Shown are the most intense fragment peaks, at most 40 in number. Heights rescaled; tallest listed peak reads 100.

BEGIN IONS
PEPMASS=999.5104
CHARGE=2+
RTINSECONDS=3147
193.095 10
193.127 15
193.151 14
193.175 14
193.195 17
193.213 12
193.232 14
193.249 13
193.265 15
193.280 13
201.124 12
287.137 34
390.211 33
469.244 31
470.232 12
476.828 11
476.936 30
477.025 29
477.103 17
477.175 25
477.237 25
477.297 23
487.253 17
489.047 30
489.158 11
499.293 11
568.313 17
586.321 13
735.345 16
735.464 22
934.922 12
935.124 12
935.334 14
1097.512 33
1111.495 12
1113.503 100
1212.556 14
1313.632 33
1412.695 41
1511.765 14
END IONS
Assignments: 390.21 y3 | 1113.50 y9 | 1212.56 y10 | 1313.63 y11 | 1412.70 y12 | 1511.77 y13 | 201.12 b2 | 487.25 b5 | 586.32 b6 | 469.24 b5-H2O | 470.23 b5-NH3 | 568.31 b6-H2O | 287.14 int. TNA
Suggested sequence: TVTNAVVTVP(ox)AYFNDSQR
Estimated confidence: 0.35
Observed mass: 1997.006 Da

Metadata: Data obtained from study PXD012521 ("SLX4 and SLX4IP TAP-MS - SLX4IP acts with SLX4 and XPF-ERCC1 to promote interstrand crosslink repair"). The sample is from Homo sapiens. Recorded for this sample: strain: HEK293T; material: cells; genotype: stable expression of C-terminal SFB-tagged SLX4IP; treatment: mitomycin C; dose: 100 ng/ml; time: 24 h; extract: tandem affinity purification (streptavidin and S-protein beads). Protease: trypsin. Acquisition: HCD on Q Exactive.